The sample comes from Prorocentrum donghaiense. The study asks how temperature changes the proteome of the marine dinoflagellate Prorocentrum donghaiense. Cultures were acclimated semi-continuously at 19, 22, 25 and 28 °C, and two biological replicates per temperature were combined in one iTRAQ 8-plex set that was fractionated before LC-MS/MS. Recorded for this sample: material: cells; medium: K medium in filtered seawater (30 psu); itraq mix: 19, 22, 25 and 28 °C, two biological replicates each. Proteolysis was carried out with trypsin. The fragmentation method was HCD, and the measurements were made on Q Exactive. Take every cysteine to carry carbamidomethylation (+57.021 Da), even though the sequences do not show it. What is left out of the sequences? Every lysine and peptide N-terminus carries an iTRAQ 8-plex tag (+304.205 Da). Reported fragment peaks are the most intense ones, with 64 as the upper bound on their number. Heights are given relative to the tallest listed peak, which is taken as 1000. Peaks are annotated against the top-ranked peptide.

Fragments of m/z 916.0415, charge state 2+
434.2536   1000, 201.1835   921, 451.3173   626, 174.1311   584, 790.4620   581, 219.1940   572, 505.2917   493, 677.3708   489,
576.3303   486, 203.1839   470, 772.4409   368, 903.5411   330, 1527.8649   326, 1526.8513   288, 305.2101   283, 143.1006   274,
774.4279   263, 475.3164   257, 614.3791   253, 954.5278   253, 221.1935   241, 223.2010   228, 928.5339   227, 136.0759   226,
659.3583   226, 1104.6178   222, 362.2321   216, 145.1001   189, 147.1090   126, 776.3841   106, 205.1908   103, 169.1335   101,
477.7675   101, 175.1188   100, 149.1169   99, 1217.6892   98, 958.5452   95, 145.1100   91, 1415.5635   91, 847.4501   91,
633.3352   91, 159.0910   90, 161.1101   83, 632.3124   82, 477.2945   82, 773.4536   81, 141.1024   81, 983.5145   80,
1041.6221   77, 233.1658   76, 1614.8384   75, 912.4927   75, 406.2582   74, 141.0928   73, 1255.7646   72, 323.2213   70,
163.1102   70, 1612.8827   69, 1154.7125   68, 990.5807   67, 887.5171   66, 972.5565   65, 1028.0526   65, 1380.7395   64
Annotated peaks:
451.32 y1
614.38 y2
928.53 y5
1041.62 y6
1154.71 y7
434.25 b1
505.29 b2
677.37 b4
790.46 b5
903.54 b6
990.58 b7
1104.62 b8
1217.69 b9
659.36 b4-18
772.44 b5-18
972.56 b7-18
406.26 a1
477.29 a2
136.08 Y immonium
305.21 intact tag
Likeliest peptide: EATALISNLYK, probability 50% or EAATLISNLYK, probability 45%